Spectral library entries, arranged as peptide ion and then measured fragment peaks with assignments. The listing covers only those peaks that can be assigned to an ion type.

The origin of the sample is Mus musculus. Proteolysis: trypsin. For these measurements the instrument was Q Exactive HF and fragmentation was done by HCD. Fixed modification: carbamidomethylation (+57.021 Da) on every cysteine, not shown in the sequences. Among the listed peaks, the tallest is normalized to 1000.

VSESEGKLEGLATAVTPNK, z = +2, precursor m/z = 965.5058
[129.10, 464] = y1-H2O
[130.09, 83] = y1-NH3
[147.11, 111] = y1
[159.11, 63] = a2
[186.12, 76] = internal-GK
[212.10, 155] = internal-PN
[243.14, 70] = y2-H2O
[261.16, 149] = y2
[358.21, 1000] = y3
[459.25, 395] = y4
[717.34, 91] = b7
[801.44, 128] = y8
[830.42, 82] = b8
[971.54, 328] = y10
[1100.59, 121] = y11
[1213.66, 235] = y12
[1398.81, 77] = y14
Match probability: 99%

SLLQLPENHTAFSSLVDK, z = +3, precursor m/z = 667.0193
[120.08, 399] = immonium F
[129.10, 364] = y1-H2O
[130.09, 162] = y1-NH3
[147.11, 262] = y1
[173.13, 1000] = a2
[183.15, 55] = internal-LP-CO
[199.11, 28] = internal-PE-CO
[199.18, 106] = internal-LL-CO
[201.12, 550] = b2
[211.14, 28] = internal-LP
[214.15, 127] = internal-LQ-CO
[227.10, 88] = internal-PE
[227.18, 47] = internal-LL
[242.15, 459] = internal-LQ
[244.13, 52] = y2-H2O
[252.11, 27] = internal-NH
[262.14, 299] = y2
[314.21, 82] = b3
[341.14, 85] = internal-PEN
[361.21, 89] = y3
[442.27, 28] = b4
[478.20, 53] = internal-PENH
[579.25, 28] = internal-PENHT
[648.36, 28] = y6
[713.85, 55] = y13-H2O^2+
[714.34, 65] = y13-NH3^2+
[722.86, 331] = y13^2+
[779.40, 133] = y14^2+
[795.42, 59] = y7
[866.46, 97] = y8
[967.51, 110] = y9
[1444.70, 88] = y13
Match probability: 99%

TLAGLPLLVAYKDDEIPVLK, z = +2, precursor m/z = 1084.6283
[129.10, 235] = y1-H2O
[136.08, 78] = immonium Y
[147.11, 167] = y1
[183.15, 176] = internal-LP-CO
[187.14, 461] = a2
[197.13, 305] = b2-H2O
[211.14, 293] = internal-LP
[215.14, 417] = b2
[242.15, 136] = internal-LAG
[260.20, 381] = y2
[268.17, 82] = b3-H2O
[286.17, 112] = b3
[310.21, 266] = internal-IPV
[315.20, 87] = a4
[324.23, 352] = internal-LPL
[325.19, 382] = b4-H2O
[343.20, 659] = b4
[423.29, 202] = internal-PLLV
[438.27, 268] = b5-H2O
[456.32, 1000] = y4
[494.33, 207] = internal-PLLVA
[569.40, 130] = y5
[648.40, 83] = b7-H2O
[657.39, 115] = internal-PLLVAY
[666.41, 75] = b7
[813.47, 118] = y7
[928.49, 103] = y8
[1056.58, 165] = y9
[1219.66, 217] = y10
[1290.69, 399] = y11
[1389.76, 302] = y12
[1453.79, 89] = b14-NH3
[1502.85, 128] = y13
Match probability: 99%

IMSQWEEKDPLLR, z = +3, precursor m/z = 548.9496
[158.09, 91] = y1-NH3
[159.09, 234] = immonium W
[175.12, 565] = y1
[217.14, 470] = a2
[245.13, 67] = b2
[383.27, 65] = y3-H2O
[491.76, 201] = y8-NH3^2+
[498.34, 1000] = y4
[593.32, 80] = y9^2+
[613.37, 101] = y5
[700.86, 126] = y11^2+
[741.46, 102] = y6
[870.51, 185] = y7
[999.54, 198] = y8
[1185.63, 220] = y9
Match probability: 99%